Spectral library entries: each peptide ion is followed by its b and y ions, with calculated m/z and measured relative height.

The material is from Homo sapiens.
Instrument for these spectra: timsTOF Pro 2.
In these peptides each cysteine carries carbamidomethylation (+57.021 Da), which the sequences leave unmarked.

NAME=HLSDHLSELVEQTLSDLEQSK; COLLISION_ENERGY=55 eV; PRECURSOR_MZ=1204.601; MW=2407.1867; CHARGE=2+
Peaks
• 362.203=58 <y3>
• 453.209=41 <b4>
• 491.246=42 <y4>
• 590.268=100 <b5>
• 604.330=83 <y5>
• 703.352=77 <b6>
• 719.357=73 <y6>
• 790.384=42 <b7>
• 806.389=56 <y7>
• 919.427=92 <b8>
• 919.473=57 <y8>
• 1020.521=38 <y9>
• 1032.511=51 <b9>
• 1131.579=38 <b10>
• 1148.579=53 <y10>
• 1260.622=26 <b11>
• 1388.680=38 <b12>

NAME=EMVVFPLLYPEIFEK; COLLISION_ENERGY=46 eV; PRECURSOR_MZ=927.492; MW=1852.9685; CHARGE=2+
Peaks
• 261.090=100 <b2>
• 762.403=69 <y6>
• 925.467=68 <y7>
• 1248.688=49 <y10>
• 1395.756=78 <y11>

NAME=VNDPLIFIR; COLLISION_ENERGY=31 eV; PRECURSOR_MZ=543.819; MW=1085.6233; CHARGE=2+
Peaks
• 435.271=86 <y3>
• 548.355=57 <y4>
• 661.440=60 <y5>
• 758.492=100 <y6>
• 873.519=44 <y7>
• 987.562=19 <y8>

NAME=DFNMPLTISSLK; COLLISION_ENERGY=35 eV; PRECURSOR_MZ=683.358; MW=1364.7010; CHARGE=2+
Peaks
• 263.103=17 <b2>
• 347.229=5 <y3>
• 377.146=32 <b3>
• 434.261=28 <y4>
• 508.186=8 <b4>
• 547.345=5 <y5>
• 605.239=4 <b5>
• 648.393=21 <y6>
• 718.323=4 <b6>
• 761.477=10 <y7>
• 819.371=1 <b7>
• 858.529=100 <y8>
• 989.570=15 <y9>
• 1103.613=6 <y10>

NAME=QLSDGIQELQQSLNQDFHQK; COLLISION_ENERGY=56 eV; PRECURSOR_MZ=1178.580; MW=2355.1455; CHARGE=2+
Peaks
• 412.230=81 <y3>
• 501.230=63 <b5>
• 802.384=90 <y6>
• 871.416=100 <b8>
• 916.427=63 <y7>
• 984.500=45 <b9>
• 1029.511=74 <y8>
• 1112.558=61 <b10>
• 1244.602=34 <y10>
• 1440.733=45 <b13>
• 1614.787=45 <y13>

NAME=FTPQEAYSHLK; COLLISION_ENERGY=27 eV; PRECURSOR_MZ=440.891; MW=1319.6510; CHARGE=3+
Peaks
• 249.123=64 <b2>
• 397.256=45 <y3>
• 484.288=59 <y4>
• 531.238=52 <b9++>
• 536.775=100 <y9++>
• 603.277=62 <b5>
• 647.351=44 <y5>
• 718.388=62 <y6>
• 847.431=51 <y7>
• 975.489=43 <y8>

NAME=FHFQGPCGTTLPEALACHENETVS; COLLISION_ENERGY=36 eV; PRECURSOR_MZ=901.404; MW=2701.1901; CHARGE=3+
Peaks
• 560.262=56 <b4>
• 615.775=38 <y11++>
• 617.283=93 <b5>
• 623.787=52 <b11++>
• 672.314=93 <b12++>
• 736.835=64 <b13++>
• 815.353=57 <y7>
• 975.384=54 <y8>
• 1077.480=27 <b19++>
• 1133.483=36 <b10>
• 1134.502=100 <b20++>
• 1199.023=52 <b21++>
• 1246.567=74 <b11>
• 1249.547=69 <b22++>